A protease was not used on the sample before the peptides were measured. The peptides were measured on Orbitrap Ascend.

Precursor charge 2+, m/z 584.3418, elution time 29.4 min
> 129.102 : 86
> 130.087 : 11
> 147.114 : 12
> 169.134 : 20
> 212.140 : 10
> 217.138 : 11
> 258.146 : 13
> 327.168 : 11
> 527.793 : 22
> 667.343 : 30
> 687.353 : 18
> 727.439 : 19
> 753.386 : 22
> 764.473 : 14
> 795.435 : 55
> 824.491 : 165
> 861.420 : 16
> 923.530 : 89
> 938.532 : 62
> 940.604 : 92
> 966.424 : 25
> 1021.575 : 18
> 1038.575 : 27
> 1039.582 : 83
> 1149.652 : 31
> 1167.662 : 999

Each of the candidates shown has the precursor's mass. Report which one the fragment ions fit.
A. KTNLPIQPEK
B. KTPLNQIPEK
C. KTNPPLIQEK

It's C: KTNPPLIQEK.

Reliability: secure
Assignments: y(1)-H2O (129.102); y(1)-NH3 (130.087); y(1) (147.114); b(2)-H2O (212.140); y(2)-H2O (258.146); b(3)-NH3 (327.168); y(6) (727.439); b(7) (764.473); y(7) (824.491); y(8) (938.532); b(9) (1021.575); y(9) (1039.582)